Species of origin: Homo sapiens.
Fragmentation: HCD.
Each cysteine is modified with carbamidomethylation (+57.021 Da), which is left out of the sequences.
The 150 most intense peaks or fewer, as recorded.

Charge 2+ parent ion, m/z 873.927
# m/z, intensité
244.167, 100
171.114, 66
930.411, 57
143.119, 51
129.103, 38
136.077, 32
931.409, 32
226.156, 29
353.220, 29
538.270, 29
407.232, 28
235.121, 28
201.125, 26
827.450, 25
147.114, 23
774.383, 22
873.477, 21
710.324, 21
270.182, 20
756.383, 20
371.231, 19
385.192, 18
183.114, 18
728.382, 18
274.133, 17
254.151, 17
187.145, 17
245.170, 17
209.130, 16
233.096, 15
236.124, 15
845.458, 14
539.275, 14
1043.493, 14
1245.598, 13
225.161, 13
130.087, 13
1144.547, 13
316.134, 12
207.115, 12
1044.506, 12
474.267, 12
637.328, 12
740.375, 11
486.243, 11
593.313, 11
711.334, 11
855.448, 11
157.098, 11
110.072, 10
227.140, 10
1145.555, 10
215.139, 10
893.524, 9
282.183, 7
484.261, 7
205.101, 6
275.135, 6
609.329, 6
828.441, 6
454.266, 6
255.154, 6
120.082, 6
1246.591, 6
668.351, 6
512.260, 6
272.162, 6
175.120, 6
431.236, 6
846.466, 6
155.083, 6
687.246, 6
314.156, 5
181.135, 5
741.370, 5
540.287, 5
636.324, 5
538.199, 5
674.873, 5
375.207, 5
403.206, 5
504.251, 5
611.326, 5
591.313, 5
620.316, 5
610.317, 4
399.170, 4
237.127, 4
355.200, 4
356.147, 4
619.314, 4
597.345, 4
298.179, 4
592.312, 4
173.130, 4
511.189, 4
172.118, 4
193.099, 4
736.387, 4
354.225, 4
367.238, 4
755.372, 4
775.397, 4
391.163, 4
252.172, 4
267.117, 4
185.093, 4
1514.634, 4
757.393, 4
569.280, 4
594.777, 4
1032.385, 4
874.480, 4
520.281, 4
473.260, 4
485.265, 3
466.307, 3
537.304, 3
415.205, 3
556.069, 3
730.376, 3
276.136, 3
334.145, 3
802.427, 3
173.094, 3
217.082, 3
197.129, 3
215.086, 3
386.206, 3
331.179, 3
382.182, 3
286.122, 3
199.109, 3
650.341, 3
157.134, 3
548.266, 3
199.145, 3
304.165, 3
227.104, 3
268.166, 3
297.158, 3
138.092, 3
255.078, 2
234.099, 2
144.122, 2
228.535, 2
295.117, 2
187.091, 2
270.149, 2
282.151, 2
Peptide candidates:
- AVVTMTTLGYGDMYPK | firm
Modifications: none | Molecular formula: C78H123N17O24S2 | Intensity explained: 56% | Neutral mass: 1745.839 Da
Peak identities: y1-H2O at 129.103; y1-NH3 at 130.087; immonium Y at 136.077; a2 at 143.119; a2 isotope at 144.122; y1 at 147.114; b2 at 171.114; b2 isotope at 172.118; int(VT-CO) at 173.130; int(VT-H2O) at 183.114; int(TL-CO) at 187.145; int(TL-H2O) at 197.129; int(VV) at 199.145; int(VT) at 201.125; int(TM-CO) at 205.101; int(TM-H2O) at 215.086; int(TL) at 215.139; y2-H2O at 226.156; y2-NH3 at 227.140; int(TM) at 233.096; int(TM) isotope at 234.099; y2 at 244.167; y2 isotope at 245.170; b3-H2O at 252.172; int(TLG-H2O) at 254.151; int(TLG-H2O) isotope at 255.154; b3 at 270.182; int(TLG) at 272.162; int(TMT-H2O) at 316.134; int(TMT) at 334.145; b4-H2O at 353.220; b4-H2O isotope at 354.225; b4 at 371.231; y3 at 407.232; int(VVTM) at 431.236; b5-H2O at 484.261; b5-H2O isotope at 485.265; y4 at 538.270; y4 isotope at 539.275; y6 at 710.324; y8 at 930.411; y8 isotope at 931.409; y9 at 1043.493; y10 at 1144.547; y10 isotope at 1145.555; y11 at 1245.598; y11 isotope at 1246.591